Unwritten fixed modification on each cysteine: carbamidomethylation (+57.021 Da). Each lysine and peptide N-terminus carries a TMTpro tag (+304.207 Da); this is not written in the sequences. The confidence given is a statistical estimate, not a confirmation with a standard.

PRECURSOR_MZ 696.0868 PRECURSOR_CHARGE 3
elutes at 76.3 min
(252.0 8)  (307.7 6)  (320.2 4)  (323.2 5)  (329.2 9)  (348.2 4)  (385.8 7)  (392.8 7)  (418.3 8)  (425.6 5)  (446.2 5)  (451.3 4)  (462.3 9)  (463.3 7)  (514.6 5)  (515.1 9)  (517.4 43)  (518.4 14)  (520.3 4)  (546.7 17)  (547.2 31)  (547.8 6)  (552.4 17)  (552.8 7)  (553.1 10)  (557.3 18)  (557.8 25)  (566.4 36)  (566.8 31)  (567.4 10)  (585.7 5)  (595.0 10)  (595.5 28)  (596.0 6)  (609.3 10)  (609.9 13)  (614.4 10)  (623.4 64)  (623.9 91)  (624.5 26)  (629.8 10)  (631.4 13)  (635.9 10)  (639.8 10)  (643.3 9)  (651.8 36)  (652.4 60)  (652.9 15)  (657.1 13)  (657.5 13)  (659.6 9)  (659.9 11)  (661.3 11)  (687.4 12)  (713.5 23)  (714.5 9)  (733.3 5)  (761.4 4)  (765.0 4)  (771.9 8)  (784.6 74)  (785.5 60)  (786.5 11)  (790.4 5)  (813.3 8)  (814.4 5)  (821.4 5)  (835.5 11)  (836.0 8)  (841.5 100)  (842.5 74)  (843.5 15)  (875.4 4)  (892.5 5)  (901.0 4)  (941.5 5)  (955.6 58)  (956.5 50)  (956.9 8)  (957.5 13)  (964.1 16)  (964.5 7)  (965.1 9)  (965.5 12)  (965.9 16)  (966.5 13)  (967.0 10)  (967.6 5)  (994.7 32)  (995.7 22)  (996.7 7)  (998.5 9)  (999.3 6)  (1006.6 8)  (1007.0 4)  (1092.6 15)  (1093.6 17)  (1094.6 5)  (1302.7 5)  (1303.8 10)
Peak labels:
y4 446.2
y8 841.5
y9 +N 955.6
y10 +H 1092.6
y10^2+ 547.2
y12 +PL 1302.7
y12^2+ 651.8
y13^2+ +A 687.4
b1 +L 418.3
b2 +V 517.4
b4 +PV 713.5
b5 +A 784.6
b7 +PL 994.7
b8^2+ +H 566.4
b9^2+ +N 623.4
b8-18^2+ or y16^3+ 557.3
b3 or b9-18^2+ 614.4
b2 isotope 518.4
b4 isotope 714.5
b7 isotope 995.7
Proposed peptide: LVPVAPLHNPANITGIR
Confidence: firm, 99%
Monoisotopic mass: 2085.2383 Da
Precursor error: +0.1 ppm
Matched intensity: 37%
Bonds covered: 8 of 16
Order not shown by the fragments: P3-V4, P6-L7, P10-I13, T14-R17

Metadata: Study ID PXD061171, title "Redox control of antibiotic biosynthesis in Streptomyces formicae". Source species: Streptomyces formicae. Digest: trypsin. Instrument: Orbitrap Eclipse; fragmentation: CID. Expect fragment mass errors of up to 0.5 m/z.